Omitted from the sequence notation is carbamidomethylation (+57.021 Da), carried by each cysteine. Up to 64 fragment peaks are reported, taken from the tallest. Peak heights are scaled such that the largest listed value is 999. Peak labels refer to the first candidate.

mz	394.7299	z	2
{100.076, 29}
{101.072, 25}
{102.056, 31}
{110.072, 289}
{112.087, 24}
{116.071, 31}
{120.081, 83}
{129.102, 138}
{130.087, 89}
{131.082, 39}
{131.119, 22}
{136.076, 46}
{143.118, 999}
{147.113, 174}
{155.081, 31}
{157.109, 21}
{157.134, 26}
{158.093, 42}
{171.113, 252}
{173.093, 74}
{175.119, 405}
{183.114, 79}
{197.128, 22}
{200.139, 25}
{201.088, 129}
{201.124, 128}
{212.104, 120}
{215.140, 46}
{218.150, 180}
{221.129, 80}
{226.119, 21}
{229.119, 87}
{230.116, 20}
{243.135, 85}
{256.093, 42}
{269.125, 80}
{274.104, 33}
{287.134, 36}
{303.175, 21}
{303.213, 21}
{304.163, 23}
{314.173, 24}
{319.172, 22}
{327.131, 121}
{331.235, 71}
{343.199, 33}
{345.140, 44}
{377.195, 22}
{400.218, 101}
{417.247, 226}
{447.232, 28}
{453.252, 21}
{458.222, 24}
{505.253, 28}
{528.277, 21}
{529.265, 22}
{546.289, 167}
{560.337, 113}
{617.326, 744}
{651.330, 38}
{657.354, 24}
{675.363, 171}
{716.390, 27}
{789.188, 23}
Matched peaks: 147.11 (y1) | 218.15 (y2) | 331.24 (y3) | 560.34 (y6) | 675.36 (y7) | 229.12 (b2) | 458.22 (b5) | 129.10 (y1-H2O) | 130.09 (y1-NH3) | 200.14 (y2-H2O) | 657.35 (y7-H2O) | 201.12 (a2)
What it could be:
#1 IDGTALAK	confident
Chemical formula: C34H61N9O12
Precursor mass error: +1.6 ppm
Intensity explained: 20%
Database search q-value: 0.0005
Protein: C-1-tetrahydrofolate synthase, cytoplasmic (NCU03877, V5IKQ3)
Position in protein: 197-204
Organism: Neurospora crassa
Observed mass: 787.445 Da
Residues the ladder does not order: G3-A5

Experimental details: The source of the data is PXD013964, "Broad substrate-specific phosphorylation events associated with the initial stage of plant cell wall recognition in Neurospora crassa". Sample: Neurospora crassa. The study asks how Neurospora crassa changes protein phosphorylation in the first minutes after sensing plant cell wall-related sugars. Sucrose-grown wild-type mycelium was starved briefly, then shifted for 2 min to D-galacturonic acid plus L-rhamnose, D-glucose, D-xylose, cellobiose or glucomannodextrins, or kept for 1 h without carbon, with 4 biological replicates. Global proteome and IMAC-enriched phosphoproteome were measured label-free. The sample: strain: FGSC 2489; genotype: wild type; medium: Vogel's salts, pre-grown on 2% sucrose; treatment: D-xylose; dose: 2 mM; time: 2 minute. Enzyme: trypsin. The measurements were made on Q Exactive.